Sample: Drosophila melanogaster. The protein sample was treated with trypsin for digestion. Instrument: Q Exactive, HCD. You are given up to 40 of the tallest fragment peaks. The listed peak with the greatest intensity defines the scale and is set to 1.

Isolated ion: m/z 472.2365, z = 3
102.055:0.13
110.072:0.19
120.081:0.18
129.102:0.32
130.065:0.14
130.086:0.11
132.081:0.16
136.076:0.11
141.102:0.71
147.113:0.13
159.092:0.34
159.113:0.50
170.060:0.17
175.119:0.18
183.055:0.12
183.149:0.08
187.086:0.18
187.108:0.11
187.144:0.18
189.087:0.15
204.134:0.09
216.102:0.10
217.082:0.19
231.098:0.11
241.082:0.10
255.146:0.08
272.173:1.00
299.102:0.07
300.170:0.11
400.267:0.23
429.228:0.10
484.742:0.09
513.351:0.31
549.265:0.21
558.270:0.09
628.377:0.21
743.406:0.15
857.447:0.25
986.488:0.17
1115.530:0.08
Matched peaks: Imm-E 102.06; Imm-W 159.09; y1 175.12; y2-NH3 255.15; y2 272.17; b2 300.17; y3 400.27; y7++ 429.23; y8-H2O++ 484.74; y4 513.35; y9-H2O++ 549.27; y9++ 558.27; y5 628.38; y6 743.41; y7 857.45; y8 986.49; y9 1115.53
First choice: LWEENDDLKPR - high, 99%
Calculated monoisotopic mass: 1413.6888 Da
Intensity explained: 47%
Precursor neutral mass: 1413.688 Da
Order not shown by the fragments: L1-W2